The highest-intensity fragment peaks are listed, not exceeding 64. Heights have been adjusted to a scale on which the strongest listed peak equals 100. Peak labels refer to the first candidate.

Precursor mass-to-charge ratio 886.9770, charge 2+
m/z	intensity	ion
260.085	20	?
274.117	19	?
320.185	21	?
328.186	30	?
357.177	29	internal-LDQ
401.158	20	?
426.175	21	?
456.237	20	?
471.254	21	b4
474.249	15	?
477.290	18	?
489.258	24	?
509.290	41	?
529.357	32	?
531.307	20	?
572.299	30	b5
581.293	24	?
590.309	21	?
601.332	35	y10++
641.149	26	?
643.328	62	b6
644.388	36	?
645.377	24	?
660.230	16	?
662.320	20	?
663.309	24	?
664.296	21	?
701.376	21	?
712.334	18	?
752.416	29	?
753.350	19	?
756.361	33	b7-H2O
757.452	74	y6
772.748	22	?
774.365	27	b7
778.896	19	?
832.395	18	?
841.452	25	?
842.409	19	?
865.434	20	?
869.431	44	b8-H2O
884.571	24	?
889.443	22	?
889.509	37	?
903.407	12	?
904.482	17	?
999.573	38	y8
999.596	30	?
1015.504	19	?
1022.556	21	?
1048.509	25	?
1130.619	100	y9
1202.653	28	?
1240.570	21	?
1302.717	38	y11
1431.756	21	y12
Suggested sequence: LDIETAMLELDQILR
Confidence: 90%
Modifications: none | Theoretical neutral mass: 1771.9390 Da | Precursor error: +0.3 ppm | Explained intensity: 36% | Bond coverage: 6 of 14 | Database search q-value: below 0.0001 | Measured neutral mass: 1771.939 Da | Residues whose order the peaks leave open: L1-I3, L8-E9, L10-R15

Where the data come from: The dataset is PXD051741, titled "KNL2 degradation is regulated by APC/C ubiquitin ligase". The origin of the sample is Arabidopsis thaliana. Conditions of this sample: extract: IgG bead affinity purification, in-gel tryptic digest. Digestion enzyme: trypsin. Spectrometer: maXis.